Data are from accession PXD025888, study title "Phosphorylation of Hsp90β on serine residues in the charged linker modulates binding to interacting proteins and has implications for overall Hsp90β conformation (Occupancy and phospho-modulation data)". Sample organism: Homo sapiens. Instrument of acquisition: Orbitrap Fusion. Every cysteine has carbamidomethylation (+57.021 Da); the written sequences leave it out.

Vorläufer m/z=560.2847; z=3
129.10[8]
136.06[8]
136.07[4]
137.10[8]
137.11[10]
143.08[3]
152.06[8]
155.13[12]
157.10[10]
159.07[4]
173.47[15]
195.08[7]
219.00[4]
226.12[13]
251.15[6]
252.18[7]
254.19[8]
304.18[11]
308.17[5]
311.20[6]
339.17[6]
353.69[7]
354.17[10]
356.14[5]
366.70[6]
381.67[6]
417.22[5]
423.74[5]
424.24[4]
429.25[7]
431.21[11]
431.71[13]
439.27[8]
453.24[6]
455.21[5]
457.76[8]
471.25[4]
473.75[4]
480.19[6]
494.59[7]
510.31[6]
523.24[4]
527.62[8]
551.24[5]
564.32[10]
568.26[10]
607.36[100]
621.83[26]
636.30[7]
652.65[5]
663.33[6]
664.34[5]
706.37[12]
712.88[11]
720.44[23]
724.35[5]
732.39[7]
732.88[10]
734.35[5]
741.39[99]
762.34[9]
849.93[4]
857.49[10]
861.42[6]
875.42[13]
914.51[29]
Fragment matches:
y7: 607.36
y16-H3PO4^2: 741.39
y10: 914.51
y13^2: 621.83
y8: 720.44
b3-H3PO4: 226.12
y1: 155.13
y7^2: 304.18
b9-H3PO4^2: 431.21
y15-H3PO4^2: 712.88
b2: 157.10
y12^2: 564.32
b6-H3PO4: 568.26
y9: 857.49
y1-H2O: 137.11
int(PAGGA): 354.17
precursor-H3PO4^3: 527.62
y2: 254.19
a2: 129.10
y10^2: 457.76
y5: 439.27
int(GH): 195.08
y9^2: 429.25
int(PAGGAV): 453.24
b9-H3PO4: 861.42
int(HL): 251.15
b9^2: 480.19
y6: 510.31
b8-H3PO4: 724.35
int(GHL): 308.17
Peptide: VGS[Phospho]LDNVGHLPAGGAVK[Label:13C(6)15N(2)], almost certain
Calculated mass: 1677.8331 Da
Mass error: -0.5 ppm
From protein: Microtubule-associated protein 4 (MAP4, P27816)
Protein's organism: Homo sapiens
Stretches of unproven order: V1-G2, S3-L4, N6-V7, G13-A15